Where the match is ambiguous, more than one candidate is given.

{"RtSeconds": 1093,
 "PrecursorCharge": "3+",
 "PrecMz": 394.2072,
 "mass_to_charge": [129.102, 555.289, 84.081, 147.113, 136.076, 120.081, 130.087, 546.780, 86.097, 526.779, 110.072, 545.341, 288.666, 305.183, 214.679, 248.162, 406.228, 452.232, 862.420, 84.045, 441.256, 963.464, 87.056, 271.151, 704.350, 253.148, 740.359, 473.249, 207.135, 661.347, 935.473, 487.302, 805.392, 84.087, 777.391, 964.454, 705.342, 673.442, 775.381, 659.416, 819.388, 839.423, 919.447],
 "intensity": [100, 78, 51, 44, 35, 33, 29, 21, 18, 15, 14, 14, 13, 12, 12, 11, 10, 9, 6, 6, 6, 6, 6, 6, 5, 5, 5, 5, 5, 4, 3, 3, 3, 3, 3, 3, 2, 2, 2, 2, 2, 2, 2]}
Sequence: AGGRVYGNTGTK
Posterior probability: 99%
Close rivals: none
Theoretical neutral mass: 1179.5996 Da | Protein: Pre-mRNA 3'-end-processing factor FIP1 (Fip1l1, Q9D824) | Taxon: Mus musculus | Residues whose order the peaks leave open: G3-R4, Y6-G7
Peak labels: Imm-K-NH3 84.081; Imm-N 87.056; y1-H2O 129.102; y1-NH3 130.087; Imm-Y 136.076; y1 147.113; y2 248.162; internal GGR 271.151; y3 305.183; y4 406.228; b5 441.256; y10 2+ 526.779; y11-NH3 2+ 546.780; y11 2+ 555.289; b7 661.347; y7 740.359; b8 775.381; y8 839.423

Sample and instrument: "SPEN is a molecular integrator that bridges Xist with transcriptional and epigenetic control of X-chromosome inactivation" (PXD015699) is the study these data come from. Sample species: Mus musculus. Conditions of this sample: material: nuclear extract; extract: GFP-trap immunoprecipitate. Proteolysis was carried out with trypsin. Instrument used: Q Exactive HF-X. Fragmentation used: HCD.